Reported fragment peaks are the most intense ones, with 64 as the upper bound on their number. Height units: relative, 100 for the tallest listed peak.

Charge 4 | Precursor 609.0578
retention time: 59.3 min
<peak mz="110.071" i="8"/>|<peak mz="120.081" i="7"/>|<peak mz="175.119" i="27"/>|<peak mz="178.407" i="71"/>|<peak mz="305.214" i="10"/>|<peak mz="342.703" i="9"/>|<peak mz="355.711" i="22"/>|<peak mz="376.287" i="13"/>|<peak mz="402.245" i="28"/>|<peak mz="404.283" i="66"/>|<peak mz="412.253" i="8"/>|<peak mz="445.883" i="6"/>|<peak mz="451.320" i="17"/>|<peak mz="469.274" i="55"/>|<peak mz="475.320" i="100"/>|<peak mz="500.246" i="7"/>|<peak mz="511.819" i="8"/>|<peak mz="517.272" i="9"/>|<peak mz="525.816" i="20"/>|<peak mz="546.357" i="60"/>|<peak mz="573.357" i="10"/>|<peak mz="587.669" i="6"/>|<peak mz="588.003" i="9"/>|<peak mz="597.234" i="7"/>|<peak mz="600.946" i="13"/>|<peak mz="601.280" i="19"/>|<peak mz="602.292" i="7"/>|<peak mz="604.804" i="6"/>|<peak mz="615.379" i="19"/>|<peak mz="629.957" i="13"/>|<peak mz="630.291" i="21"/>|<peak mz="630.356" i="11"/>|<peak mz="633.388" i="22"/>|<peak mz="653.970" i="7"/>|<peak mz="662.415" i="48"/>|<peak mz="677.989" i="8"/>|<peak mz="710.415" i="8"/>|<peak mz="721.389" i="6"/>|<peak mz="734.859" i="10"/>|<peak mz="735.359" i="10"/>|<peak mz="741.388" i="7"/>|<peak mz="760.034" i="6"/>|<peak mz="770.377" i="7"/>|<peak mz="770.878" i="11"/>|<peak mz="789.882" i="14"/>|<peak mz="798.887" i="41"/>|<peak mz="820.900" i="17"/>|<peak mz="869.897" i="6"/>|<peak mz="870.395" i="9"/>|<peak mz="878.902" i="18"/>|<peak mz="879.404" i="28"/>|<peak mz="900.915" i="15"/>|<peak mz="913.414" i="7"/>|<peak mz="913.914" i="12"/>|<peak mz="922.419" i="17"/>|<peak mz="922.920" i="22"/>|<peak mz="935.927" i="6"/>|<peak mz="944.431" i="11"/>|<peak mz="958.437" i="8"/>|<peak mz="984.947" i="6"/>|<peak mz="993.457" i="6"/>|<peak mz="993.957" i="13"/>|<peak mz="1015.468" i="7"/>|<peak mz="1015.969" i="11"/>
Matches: {"(+304.21)-VAASC(+57.02)GAIQYIPTELDQVR with a calcium ion in place of two protons (+37.947 Da); the site is not settled": "90%"}
Species: Homo sapiens
Explained peaks: b2 (475.32); b1 (404.28); b3 (546.36); y3 (402.25); y1 (175.12); b4 (633.39); b4-18 (615.38); y14^2+ (820.90); y15^2+ (900.92); a1 (376.29); y18^2+ isotope (1015.97); y5 (630.36); y16^2+ (944.43); whole tag (305.21); y4 (517.27); y4-17 (500.25); y18^2+ (1015.47); precursor-17^4+ (604.80); y16-17^2+ (935.93)

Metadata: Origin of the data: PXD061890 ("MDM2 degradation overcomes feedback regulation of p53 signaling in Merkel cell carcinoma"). In terms of species, the sample is from Homo sapiens. The enzyme used for digestion was trypsin. Fragmentation: HCD; instrument: Orbitrap Fusion Lumos.